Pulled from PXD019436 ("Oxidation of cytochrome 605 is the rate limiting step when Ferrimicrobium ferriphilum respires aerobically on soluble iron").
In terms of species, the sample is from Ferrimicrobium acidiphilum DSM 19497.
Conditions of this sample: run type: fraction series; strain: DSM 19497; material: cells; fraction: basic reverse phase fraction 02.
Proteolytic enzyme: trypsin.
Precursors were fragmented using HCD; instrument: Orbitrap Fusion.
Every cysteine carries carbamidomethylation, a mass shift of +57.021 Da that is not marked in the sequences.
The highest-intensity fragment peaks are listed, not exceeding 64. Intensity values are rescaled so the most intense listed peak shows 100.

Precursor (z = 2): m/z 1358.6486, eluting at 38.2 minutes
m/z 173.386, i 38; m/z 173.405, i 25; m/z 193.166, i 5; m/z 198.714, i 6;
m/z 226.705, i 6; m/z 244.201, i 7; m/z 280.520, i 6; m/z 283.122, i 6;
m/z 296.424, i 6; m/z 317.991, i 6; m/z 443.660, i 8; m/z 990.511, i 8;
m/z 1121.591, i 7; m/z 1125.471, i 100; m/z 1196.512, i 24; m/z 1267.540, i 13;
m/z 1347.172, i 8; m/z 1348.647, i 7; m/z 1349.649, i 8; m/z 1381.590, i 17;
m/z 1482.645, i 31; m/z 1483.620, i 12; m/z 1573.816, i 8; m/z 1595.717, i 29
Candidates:
  ITLSSASFNTVITNAAPCTSSQASCK [tentative]
Observed mass: 2715.283 Da
Ion assignments: b11 (1121.59) | y10 (1125.47) | y11 (1196.51) | y12 (1267.54) | precursor-H2O^2 (1349.65) | y13 (1381.59) | y14 (1482.65) | b16-H2O (1573.82) | y15 (1595.72)